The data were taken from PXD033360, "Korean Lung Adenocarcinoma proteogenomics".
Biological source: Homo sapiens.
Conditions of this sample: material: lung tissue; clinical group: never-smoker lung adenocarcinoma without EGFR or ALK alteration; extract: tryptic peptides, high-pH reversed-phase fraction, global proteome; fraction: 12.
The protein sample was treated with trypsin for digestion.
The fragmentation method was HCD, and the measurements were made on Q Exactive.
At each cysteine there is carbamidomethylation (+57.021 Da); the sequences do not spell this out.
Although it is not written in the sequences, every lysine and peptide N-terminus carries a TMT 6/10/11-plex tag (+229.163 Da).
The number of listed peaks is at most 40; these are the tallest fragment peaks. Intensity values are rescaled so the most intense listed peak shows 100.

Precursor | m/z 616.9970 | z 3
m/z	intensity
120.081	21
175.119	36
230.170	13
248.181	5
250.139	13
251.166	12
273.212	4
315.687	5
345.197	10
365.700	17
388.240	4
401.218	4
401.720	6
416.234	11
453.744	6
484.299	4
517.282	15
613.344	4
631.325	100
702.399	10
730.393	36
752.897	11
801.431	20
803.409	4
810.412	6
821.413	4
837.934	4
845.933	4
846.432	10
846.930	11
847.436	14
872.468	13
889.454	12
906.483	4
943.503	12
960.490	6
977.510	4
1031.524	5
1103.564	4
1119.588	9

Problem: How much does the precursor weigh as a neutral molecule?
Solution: 1847.969 Da, i.e. (m/z − 1.00728) × 3.

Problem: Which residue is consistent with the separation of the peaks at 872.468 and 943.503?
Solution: That is a gap of 71.035, so it matches alanine (A) (residue mass 71.037).

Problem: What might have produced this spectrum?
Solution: DATNVAAAFEEAVRR
ID confidence: near certain, 99%

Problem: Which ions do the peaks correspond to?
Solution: Imm-F at 120.081, y1 at 175.119, tag ion at 230.170, y4++ at 251.166, y5++ at 315.687, b1 at 345.197, a2 at 388.240, b2 at 416.234, y7++ at 453.744, y4-NH3 at 484.299, b3 at 517.282, y5-NH3 at 613.344, b4 at 631.325, a5 at 702.399, b5 at 730.393, y14++ at 752.897, b6 at 801.431, b14++ at 837.934, b7 at 872.468, y7-NH3 at 889.454, y7 at 906.483, b8 at 943.503, y8-NH3 at 960.490, y8 at 977.510, y9-NH3 at 1031.524, y10 at 1119.588

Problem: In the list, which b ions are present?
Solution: b1, b2, b3, b4, b5, b6, b7, b8 and b14.

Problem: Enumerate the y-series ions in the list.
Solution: y1, y4, y5, y7, y8, y10 and y14.